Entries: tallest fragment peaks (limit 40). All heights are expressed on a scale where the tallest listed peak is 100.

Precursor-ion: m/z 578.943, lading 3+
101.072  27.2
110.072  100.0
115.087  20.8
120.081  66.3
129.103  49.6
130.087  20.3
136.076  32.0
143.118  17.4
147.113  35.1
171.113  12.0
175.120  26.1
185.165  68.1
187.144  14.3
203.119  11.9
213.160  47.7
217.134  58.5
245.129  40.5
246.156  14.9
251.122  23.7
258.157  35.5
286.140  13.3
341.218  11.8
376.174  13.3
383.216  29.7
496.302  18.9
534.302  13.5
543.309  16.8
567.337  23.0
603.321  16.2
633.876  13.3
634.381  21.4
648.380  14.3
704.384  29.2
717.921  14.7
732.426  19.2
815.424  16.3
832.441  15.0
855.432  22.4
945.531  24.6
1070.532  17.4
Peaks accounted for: imm(H) = 110.072, imm(F) = 120.081, y(3) = 383.216, imm(Q) = 101.072, y(1) = 175.120, y(5) = 567.337, y(7) = 855.432, a(2) = 115.087, y(4) = 496.302, y(9) = 1070.532, y(2) = 246.156, internal-PFM = 376.174
Proposed peptide: AAPFMFSQC(cam)QAIHAR
Assignment confidence: confident
Other candidates: none in contention
Mods: carbamidomethylation on C9
Elemental formula: C76H115N23O20S2
Bond coverage: 7 of 14
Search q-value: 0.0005
Protein: Leucine aminopeptidase 2 (ara-1, Q7S785)
Organism: Neurospora crassa
Neutral mass: 1733.807 Da
Order not fixed by the main ion series: A1-F6, S7-Q8, C9-Q10

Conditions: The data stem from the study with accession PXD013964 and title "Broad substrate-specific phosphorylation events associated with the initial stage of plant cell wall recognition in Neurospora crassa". The specimen is from Neurospora crassa. The sample: strain: FGSC 2489; genotype: wild type; medium: Vogel's salts, pre-grown on 2% sucrose; treatment: D-galacturonic acid + L-rhamnose; dose: 1 mM each; time: 2 minute. The proteins had been digested by trypsin. Which instrument? Q Exactive.